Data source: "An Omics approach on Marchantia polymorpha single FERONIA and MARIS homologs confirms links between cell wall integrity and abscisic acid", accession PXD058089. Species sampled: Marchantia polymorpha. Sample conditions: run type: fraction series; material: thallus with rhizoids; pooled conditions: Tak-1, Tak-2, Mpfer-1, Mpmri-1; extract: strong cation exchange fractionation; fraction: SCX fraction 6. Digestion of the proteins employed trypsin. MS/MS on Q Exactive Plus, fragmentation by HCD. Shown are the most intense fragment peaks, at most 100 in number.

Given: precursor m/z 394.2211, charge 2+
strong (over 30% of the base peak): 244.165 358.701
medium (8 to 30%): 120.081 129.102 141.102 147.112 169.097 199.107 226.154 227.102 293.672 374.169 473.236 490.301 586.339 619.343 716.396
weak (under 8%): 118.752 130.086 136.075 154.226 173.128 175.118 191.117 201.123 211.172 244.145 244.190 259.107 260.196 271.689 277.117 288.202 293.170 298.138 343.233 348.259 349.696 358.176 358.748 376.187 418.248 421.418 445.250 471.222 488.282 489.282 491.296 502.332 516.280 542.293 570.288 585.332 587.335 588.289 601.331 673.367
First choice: APEFVPK (0.99)
Formula: C38H58N8O10; Calculated mass: 786.4276 Da; Error: +0.1 ppm; Explained intensity: 79%; Cleavages seen: 6 of 6; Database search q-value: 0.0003; Observed mass: 786.428 Da; Stretches of unproven order: none
Peaks accounted for:
mz,ion
120.081,imm F
129.102,y1-H2O
130.086,y1-NH3
141.102,a2
147.112,y1
169.097,b2
199.107,internal PE-CO
226.154,y2-H2O
227.102,internal PE
244.165,y2
259.107,internal EF-H2O
277.117,internal EF
298.138,b3
343.233,y3
349.696,y6-H2O++
358.176,internal EFV-H2O
358.701,y6++
374.169,internal PEF
376.187,internal EFV
473.236,internal PEFV
490.301,y4
570.288,internal PEFVP
601.331,y5-H2O
619.343,y5
716.396,y6